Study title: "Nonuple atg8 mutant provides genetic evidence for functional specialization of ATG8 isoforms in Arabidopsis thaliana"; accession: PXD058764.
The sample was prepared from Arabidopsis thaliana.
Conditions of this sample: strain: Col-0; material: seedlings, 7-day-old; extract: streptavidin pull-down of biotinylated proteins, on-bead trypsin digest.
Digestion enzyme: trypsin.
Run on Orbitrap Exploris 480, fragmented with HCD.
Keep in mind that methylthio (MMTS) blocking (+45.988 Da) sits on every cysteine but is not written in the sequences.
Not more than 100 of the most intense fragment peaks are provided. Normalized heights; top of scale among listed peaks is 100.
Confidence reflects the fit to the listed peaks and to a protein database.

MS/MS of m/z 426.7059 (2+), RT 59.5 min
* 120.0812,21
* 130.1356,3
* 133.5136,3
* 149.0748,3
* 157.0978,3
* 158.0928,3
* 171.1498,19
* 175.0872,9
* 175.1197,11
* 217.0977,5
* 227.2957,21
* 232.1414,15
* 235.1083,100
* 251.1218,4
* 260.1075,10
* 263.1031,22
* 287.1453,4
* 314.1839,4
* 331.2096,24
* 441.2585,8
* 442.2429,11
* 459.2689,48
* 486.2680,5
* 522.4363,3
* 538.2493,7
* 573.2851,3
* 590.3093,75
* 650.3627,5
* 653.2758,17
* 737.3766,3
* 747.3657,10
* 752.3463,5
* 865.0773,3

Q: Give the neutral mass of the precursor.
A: M = (m/z − 1.00728) × 2 = 851.397 Da.

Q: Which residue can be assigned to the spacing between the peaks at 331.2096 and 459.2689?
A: Here the gap is 128.0593, a match for glutamine (Q) with its residue mass of 128.0586.

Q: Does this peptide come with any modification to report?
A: No modifications to list.

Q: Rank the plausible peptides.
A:
1. DFMQVGR (99%)

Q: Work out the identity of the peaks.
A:
a2: 235.1083
y5: 590.3093
y4: 459.2689
y3: 331.2096
b2: 263.1031
F immonium: 120.0812
y2: 232.1414
y4-NH3: 442.2429
y1: 175.1197
internal MQ: 260.1075
y4-H2O: 441.2585
y5-NH3++: 287.1453
y3-NH3: 314.1839
internal VG: 157.0978
y6: 737.3766
y5-NH3: 573.2851
y1-NH3: 158.0928

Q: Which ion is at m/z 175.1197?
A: You are looking at y1 at m/z 175.1197, which corresponds to the last residue (R), charge 1+.

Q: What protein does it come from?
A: Signal recognition particle 19 kDa protein (SRP19, Q943Z6), residues 67 to 73 (shared; other genes: 1).